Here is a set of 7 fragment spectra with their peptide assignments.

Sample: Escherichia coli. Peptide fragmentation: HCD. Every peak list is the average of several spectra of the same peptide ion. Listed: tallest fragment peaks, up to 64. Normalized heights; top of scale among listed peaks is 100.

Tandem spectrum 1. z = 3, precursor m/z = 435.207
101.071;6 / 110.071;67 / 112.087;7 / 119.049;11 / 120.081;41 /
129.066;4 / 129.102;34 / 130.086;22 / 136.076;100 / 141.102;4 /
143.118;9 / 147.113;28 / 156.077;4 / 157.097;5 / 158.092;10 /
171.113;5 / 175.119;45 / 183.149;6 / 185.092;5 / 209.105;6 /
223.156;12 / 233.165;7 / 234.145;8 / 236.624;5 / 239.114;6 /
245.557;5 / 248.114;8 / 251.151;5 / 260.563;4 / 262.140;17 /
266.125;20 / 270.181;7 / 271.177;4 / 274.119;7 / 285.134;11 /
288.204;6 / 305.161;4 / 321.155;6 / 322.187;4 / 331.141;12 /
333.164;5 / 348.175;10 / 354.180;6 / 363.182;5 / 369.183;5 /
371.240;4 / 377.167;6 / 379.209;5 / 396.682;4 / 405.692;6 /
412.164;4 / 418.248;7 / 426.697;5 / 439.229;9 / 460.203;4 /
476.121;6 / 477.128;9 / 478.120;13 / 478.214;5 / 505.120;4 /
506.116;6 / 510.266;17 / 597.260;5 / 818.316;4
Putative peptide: YGAHIFHTN(+0.98)DK, 0.90
Formula: C59H82N16O18
Annotated peaks: 101.071 -> int. GA-CO, 110.071 -> imm H, 120.081 -> imm F, 129.066 -> int. GA, 129.102 -> y1-H2O, 130.086 -> y1-NH3, 136.076 -> imm Y, 147.113 -> y1, 209.105 -> int. AH, 223.156 -> int. HI-CO, 239.114 -> int. HT, 251.151 -> int. HI, 262.140 -> y2, 266.125 -> int. GAH, 274.119 -> b3-H2O, 285.134 -> int. FH, 322.187 -> int. AHI, 377.167 -> y3, 379.209 -> int. GAHI, 460.203 -> y4-H2O, 478.214 -> y4, 597.260 -> y5-H2O

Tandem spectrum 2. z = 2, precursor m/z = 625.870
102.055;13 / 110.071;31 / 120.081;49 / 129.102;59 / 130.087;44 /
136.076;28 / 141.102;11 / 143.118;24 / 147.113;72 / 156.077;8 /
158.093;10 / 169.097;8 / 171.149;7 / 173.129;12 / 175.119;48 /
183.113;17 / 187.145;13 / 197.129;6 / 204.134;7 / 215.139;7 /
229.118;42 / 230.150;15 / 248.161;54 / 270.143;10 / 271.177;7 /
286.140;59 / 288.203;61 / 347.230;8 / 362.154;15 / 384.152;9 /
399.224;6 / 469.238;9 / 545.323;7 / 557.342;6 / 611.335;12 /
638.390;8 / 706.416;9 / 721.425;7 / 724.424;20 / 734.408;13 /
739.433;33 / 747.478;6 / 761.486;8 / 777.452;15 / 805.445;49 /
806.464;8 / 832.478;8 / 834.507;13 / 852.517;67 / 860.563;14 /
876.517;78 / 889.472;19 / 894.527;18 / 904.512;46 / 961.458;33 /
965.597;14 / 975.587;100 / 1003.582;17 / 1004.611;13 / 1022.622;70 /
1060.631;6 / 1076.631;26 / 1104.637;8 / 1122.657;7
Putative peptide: DLGILTVAVVTK plus a sodium ion in place of a proton (+21.982 Da), site not determined, 0.90
Annotated peaks: 129.102 -> y1-H2O, 130.087 -> y1-NH3, 147.113 -> y1, 230.150 -> y2-H2O, 248.161 -> y2, 347.230 -> y3, 706.416 -> a7, 734.408 -> b7, 777.452 -> a8, 805.445 -> b8, 876.517 -> a9, 904.512 -> b9, 975.587 -> a10, 1003.582 -> b10, 1076.631 -> a11, 1104.637 -> b11

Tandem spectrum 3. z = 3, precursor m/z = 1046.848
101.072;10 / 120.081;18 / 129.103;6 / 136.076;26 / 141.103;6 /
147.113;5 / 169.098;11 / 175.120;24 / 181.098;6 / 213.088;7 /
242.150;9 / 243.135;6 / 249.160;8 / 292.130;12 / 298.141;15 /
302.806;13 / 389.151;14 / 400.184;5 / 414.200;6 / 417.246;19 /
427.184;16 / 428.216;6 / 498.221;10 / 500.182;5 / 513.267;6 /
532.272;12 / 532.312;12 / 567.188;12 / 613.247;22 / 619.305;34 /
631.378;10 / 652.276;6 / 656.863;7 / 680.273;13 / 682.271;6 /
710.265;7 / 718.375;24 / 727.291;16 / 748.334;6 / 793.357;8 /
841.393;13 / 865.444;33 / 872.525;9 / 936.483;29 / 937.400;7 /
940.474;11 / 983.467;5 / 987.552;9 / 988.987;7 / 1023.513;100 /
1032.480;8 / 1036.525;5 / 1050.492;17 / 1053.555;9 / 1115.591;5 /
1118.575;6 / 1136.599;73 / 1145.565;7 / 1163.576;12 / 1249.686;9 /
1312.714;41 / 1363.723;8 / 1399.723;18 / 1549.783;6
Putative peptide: YQC(+57.02)DLISGLLPAEEADNLISAFVSDLER, 0.99
Formula: C137H216N34O48S
Annotated peaks: 101.072 -> imm Q, 120.081 -> imm F, 136.076 -> imm Y, 141.103 -> int. PA-CO, 169.098 -> int. PA, 175.120 -> y1, 243.135 -> int. LE, 292.130 -> b2, 298.141 -> int. PAE, 389.151 -> int. C(+57.02)DL, 414.200 -> int. ADNL, 417.246 -> y3, 427.184 -> int. PAEE, 498.221 -> int. PAEEA, 532.272 -> y4, 567.188 -> b4, 613.247 -> int. PAEEAD, 619.305 -> y5, 652.276 -> a5, 680.273 -> b5, 718.375 -> y6, 793.357 -> b6, 865.444 -> y7, 936.483 -> y8, 1023.513 -> y9, 1032.480 -> b9-H2O, 1036.525 -> y19-NH3(2+), 1050.492 -> b9, 1118.575 -> y10-H2O, 1136.599 -> y10, 1145.565 -> b10-H2O, 1163.576 -> b10, 1249.686 -> y11, 1363.723 -> y12, 1549.783 -> y14

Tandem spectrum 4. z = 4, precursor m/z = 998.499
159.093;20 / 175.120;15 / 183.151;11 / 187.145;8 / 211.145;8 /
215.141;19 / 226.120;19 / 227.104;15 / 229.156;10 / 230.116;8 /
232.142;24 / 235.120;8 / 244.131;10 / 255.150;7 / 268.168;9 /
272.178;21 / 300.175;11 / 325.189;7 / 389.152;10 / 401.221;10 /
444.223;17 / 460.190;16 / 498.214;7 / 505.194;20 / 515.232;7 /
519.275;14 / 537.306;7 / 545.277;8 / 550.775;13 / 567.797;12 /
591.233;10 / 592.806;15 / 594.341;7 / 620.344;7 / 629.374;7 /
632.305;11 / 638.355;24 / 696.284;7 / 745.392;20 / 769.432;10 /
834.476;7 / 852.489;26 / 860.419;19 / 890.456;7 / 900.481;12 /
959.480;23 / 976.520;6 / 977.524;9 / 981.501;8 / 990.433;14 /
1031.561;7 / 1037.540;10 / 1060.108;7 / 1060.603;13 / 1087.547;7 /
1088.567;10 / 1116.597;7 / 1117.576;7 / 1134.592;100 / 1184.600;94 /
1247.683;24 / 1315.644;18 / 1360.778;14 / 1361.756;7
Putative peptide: WLPEYDWPAVDDESLLATLETWLLPHMTGVHSLR, 0.90
Formula: C185H272N44O53S
Annotated peaks: 159.093 -> imm W, 175.120 -> y1, 268.168 -> int. PAV, 272.178 -> a2, 300.175 -> b2, 401.221 -> int. TWL, 505.194 -> int. PEYD, 519.275 -> y9(2+), 567.797 -> y10(2+), 594.341 -> y5-NH3, 769.432 -> y7, 900.481 -> y8, 990.433 -> b7, 1031.561 -> y18(2+), 1037.540 -> y9, 1116.597 -> y10-H2O, 1117.576 -> y10-NH3, 1134.592 -> y10, 1247.683 -> y11, 1360.778 -> y12

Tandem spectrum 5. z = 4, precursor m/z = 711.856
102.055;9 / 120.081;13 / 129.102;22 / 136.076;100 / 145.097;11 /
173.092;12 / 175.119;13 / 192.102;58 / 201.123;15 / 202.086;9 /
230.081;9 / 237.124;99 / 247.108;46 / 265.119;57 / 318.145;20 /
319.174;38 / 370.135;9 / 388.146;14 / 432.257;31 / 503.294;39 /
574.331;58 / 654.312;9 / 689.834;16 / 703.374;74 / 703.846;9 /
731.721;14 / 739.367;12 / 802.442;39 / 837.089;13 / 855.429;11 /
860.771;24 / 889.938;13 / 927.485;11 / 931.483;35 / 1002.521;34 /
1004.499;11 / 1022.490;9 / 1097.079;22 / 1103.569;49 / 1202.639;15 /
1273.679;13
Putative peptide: YTAGSGDPLEHESVKAVTAEVEAALGSR, 0.99
Formula: C121H194N34O45
Annotated peaks: 102.055 -> imm E, 136.076 -> imm Y, 145.097 -> int. TA-CO, 173.092 -> int. TA, 175.119 -> y1, 201.123 -> int. VT, 202.086 -> int. GSG, 237.124 -> a2, 247.108 -> b2-H2O, 265.119 -> b2, 318.145 -> b3-H2O, 319.174 -> y3, 432.257 -> y4, 503.294 -> y5, 574.331 -> y6, 703.374 -> y7, 731.721 -> y21(3+), 802.442 -> y8, 837.089 -> y25(3+), 860.771 -> y26(3+), 927.485 -> y18(2+), 931.483 -> y9, 1002.521 -> y10, 1097.079 -> y21(2+), 1103.569 -> y11, 1202.639 -> y12, 1273.679 -> y13

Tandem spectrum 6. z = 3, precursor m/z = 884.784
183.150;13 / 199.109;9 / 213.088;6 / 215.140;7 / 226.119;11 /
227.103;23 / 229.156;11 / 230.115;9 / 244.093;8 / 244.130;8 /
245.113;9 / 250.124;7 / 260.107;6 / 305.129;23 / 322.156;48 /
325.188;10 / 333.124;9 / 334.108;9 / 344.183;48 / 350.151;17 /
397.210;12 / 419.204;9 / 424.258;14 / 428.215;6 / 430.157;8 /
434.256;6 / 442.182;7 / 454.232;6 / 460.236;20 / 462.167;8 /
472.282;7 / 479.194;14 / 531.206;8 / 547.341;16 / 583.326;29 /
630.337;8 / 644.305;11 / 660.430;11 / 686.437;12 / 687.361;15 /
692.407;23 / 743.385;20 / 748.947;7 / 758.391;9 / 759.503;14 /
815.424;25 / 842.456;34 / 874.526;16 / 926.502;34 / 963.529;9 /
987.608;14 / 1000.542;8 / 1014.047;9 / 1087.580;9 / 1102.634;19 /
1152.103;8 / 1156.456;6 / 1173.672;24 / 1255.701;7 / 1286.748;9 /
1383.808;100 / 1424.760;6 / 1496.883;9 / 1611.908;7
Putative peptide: WYEFTGEQDLPLADLDVILMRK, 0.99
Formula: C122H186N28O36S
Annotated peaks: 244.093 -> int. QD, 322.156 -> a2, 350.151 -> b2, 397.210 -> int. PLAD, 430.157 -> int. GEQD, 434.256 -> y3, 454.232 -> int. QDLP, 479.194 -> b3, 547.341 -> y4, 660.430 -> y5, 692.407 -> y12(2+), 748.947 -> y13(2+), 759.503 -> y6, 874.526 -> y7, 926.502 -> y16-NH3(2+), 963.529 -> y17(2+), 987.608 -> y8, 1014.047 -> y18(2+), 1087.580 -> y19(2+), 1102.634 -> y9, 1152.103 -> y20(2+), 1156.456 -> b9, 1173.672 -> y10, 1286.748 -> y11, 1383.808 -> y12, 1496.883 -> y13, 1611.908 -> y14

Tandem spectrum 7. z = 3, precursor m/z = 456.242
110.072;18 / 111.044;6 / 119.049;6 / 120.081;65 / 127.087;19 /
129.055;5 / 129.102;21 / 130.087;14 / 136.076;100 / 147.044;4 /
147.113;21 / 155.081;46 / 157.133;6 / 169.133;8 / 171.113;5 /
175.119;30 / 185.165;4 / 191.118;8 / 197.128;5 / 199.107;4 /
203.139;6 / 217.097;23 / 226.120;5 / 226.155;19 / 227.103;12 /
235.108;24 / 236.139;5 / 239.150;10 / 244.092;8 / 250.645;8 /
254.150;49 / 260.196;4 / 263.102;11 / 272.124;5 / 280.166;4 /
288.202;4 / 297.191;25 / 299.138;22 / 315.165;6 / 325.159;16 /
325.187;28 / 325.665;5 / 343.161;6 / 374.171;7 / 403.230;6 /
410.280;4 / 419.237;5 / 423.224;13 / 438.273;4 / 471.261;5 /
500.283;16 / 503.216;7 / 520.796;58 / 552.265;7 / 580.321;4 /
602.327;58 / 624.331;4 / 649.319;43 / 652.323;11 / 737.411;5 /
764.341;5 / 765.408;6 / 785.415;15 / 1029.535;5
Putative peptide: YYVRPSTPLDR, 0.99
Formula: C62H95N17O18
Annotated peaks: 136.076 -> imm Y, 175.119 -> y1, 250.645 -> y4(2+), 299.138 -> a2, 403.230 -> y3, 419.237 -> int. YVR, 471.261 -> y8(2+), 500.283 -> y4, 520.796 -> y9(2+), 602.327 -> y10(2+), 785.415 -> y7